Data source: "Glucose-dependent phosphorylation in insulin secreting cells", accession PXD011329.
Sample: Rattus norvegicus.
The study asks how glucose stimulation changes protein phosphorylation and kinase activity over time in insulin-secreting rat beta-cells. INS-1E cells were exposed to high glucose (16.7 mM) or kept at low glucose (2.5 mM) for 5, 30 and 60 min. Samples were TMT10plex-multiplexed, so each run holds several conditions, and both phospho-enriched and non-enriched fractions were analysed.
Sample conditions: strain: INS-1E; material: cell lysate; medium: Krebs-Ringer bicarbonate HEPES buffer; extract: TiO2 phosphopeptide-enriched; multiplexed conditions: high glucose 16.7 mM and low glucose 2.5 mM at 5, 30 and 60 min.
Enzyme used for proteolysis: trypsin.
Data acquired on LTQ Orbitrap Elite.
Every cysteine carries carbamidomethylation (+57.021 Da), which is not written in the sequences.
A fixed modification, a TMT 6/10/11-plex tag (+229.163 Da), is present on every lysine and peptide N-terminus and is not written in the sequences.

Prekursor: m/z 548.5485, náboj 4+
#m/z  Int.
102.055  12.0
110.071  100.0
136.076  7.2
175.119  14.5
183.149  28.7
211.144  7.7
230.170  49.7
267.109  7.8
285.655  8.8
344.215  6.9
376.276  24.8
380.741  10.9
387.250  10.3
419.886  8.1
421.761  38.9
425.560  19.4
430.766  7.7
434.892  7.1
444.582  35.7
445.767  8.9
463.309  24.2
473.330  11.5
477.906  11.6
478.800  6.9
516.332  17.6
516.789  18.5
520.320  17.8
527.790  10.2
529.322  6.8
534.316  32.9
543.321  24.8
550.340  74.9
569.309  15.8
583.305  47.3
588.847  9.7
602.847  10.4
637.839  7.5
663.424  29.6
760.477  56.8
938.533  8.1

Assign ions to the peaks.
ion	m/z
imm E	102.055
imm H	110.071
internal-PL-28	183.149
internal-PL	211.144
intact tag	230.170
internal-HE	267.109
y1	376.276
y5^2	380.741
b3^2	387.250
b4-98^2	421.761
b7^3	434.892
y2	463.309
b8^3	477.906
b6-98^2	534.316
y3	550.340
y8-17^2	569.309
b6^2	583.305
b7-98^2	602.847
y4	663.424
y5	760.477

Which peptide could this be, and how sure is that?
KGES[+79.9663]PQHEPLSSK
Reliability: near certain, 99%
Other candidates: none

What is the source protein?
tRNA-splicing endonuclease subunit Sen2 (Tsen2, Q5M954), residues 144 to 156.

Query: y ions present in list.
y1, y2, y3, y4 and y5.